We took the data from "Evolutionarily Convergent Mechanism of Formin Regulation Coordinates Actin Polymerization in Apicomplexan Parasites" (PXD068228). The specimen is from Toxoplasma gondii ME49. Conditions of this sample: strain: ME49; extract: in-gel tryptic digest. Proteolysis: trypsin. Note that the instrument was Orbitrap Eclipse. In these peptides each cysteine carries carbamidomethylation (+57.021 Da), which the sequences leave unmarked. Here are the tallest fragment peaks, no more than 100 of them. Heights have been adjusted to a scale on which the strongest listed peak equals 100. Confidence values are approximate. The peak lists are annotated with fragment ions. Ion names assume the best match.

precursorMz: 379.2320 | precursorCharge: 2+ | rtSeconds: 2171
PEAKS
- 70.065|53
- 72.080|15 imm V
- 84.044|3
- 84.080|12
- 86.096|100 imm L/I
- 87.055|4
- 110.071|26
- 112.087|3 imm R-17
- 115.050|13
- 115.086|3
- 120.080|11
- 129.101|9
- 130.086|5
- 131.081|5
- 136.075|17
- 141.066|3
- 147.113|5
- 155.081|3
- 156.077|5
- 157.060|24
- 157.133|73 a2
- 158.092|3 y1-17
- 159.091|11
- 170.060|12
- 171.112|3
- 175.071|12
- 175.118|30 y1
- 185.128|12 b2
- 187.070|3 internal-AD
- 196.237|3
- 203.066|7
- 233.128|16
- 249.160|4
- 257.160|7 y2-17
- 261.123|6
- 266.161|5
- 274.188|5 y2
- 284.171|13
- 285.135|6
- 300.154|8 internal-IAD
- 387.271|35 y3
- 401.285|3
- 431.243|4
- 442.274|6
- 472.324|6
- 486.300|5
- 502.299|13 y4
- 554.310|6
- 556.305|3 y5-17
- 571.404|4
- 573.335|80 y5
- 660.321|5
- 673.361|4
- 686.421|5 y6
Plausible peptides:
1. AIADIVR | firm
Modified residues: none | Theoretical neutral mass: 756.4494 Da | Precursor error: +0.1 ppm | Share of listed intensity explained: 54% | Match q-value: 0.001 | Organism: Toxoplasma gondii | Measured neutral mass: 756.449 Da | Residues whose order the peaks leave open: none